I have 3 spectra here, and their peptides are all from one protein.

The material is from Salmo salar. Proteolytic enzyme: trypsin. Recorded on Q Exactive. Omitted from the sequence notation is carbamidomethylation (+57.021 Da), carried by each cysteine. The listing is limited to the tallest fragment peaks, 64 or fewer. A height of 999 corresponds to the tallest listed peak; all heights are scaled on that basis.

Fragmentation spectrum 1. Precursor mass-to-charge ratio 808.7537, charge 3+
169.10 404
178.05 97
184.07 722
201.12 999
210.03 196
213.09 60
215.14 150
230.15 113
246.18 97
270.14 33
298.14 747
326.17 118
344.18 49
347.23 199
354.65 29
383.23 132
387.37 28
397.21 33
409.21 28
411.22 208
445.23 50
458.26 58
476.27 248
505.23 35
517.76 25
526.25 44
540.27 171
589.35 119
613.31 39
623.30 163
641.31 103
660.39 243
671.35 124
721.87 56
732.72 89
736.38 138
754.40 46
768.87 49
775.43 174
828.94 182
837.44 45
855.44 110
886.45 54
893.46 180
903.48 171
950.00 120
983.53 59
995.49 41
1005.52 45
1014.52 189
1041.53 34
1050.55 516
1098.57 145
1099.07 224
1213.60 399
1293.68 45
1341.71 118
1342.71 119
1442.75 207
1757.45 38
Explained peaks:
246.18 → y2 +VK
347.23 → y3 +T
476.27 → y4 +E
589.35 → y5 +I
660.39 → y6 +A
775.43 → y7 +D
903.48 → y8 +Q
1050.55 → y9 +F
1213.60 → y10 +Y
1341.71 → y11 +K
671.35 → y11++
1442.75 → y12 +T
721.87 → y12++
828.94 → y14++ +TL
893.46 → y15++ +E
950.00 → y16++ +I
1014.52 → y17++ +E
1098.57 → y19++ +PA
732.72 → y19+++
326.17 → b3 +DIP
397.21 → b4 +A
526.25 → b5 +E
458.26 → y4-H2O
886.45 → y8-NH3
1005.52 → y17-H2O++
1041.53 → y18-NH3++
201.12 → a2
169.10 → internal PA
215.14 → internal TL
230.15 → internal TK
298.14 → internal PAE
344.18 → internal IET
411.22 → internal IPAE
445.23 → internal ETLT
540.27 → internal PAEIE
641.31 → internal PAEIET
1099.07 → y19++ M+1
1342.71 → y11 M+1
Putative peptide: DIPAEIETLTKYFQDAIETVK - very high

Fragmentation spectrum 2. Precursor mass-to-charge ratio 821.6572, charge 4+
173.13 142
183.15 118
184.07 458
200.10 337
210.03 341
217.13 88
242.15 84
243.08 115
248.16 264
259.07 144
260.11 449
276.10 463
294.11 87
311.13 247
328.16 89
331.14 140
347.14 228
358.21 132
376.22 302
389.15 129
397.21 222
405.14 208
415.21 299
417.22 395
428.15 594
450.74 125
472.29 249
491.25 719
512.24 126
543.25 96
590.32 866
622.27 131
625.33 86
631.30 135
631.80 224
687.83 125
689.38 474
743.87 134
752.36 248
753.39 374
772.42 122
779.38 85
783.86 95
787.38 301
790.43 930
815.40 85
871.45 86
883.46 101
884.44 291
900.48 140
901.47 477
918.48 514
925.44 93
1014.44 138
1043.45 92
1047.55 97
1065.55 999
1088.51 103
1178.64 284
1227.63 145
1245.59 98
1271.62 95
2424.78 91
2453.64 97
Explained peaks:
248.16 → y2 +TK
376.22 → y3 +Q
491.25 → y4 +D
590.32 → y5 +V
689.38 → y6 +V
790.43 → y7 +T
918.48 → y8 +Q
1065.55 → y9 +F
1178.64 → y10 +L
276.10 → b2 +M(+15.99)Q
347.14 → b3 +A
622.27 → b5 +QF
631.30 → b11++
687.83 → b12++ +L
787.38 → b14++ +QA
358.21 → y3-H2O
772.42 → y7-H2O
900.48 → y8-H2O
901.47 → y8-NH3
450.74 → y8-H2O++
1047.55 → y9-H2O
259.07 → b2-NH3
415.21 → b7-H2O++
200.10 → internal QA
242.15 → internal LQ
328.16 → internal QAQ
397.21 → internal PLAD
405.14 → internal QM(+15.99)E
512.24 → internal PLADD
Putative peptide: M(+15.99)QAQFKPLADDLQAQM(+15.99)EQLFQTVVDQTK - very high

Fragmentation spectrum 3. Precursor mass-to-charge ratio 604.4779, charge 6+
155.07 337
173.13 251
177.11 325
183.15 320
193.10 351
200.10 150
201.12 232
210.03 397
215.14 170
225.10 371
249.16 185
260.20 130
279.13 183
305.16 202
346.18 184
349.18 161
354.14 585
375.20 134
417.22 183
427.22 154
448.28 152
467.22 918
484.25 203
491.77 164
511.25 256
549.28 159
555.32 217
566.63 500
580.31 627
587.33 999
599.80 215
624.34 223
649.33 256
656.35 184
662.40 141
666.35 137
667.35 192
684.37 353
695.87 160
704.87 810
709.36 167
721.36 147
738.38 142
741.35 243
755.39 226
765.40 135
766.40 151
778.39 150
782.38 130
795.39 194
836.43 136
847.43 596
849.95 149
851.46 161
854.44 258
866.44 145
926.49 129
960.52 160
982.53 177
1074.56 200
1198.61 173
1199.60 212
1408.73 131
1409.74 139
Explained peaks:
484.25 → y4
741.35 → y6 +QE
854.44 → y7 +I
982.53 → y8 +K
491.77 → y8++
549.28 → y9++ +D
1198.61 → y10 +T
599.80 → y10++
656.35 → y11++ +L
1408.73 → y12 +P
704.87 → y12++
755.39 → y13++ +T
926.49 → y16++ +TQI
225.10 → b2 +SH
354.14 → b3 +E
467.22 → b4 +L
580.31 → b5 +I
667.35 → b6 +S
795.39 → b7 +Q
866.44 → b8 +A
836.43 → y7-H2O
695.87 → y12-H2O++
1074.56 → y19-H2O++
649.33 → b6-H2O
173.13 → internal IS-CO
200.10 → internal QA
201.12 → internal IS
215.14 → internal IT
427.22 → internal PLTD
1199.60 → y10 M+1
1409.74 → y12 M+1
Putative peptide: SHELISQAQGYLEEGKTQITPLTDKIQEHAEK - very high

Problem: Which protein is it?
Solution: Type-4 ice-structuring protein LS-12 (AFP4, B5XDA4).

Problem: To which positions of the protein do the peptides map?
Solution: DIPAEIETLTKYFQDAIETVK (26-46), SHELISQAQGYLEEGKTQITPLTDKIQEHAEK (47-78), MQAQFKPLADDLQAQMEQLFQTVVDQTK (112-139).

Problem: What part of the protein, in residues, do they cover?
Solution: 56% of the protein: 81 of 145 residues.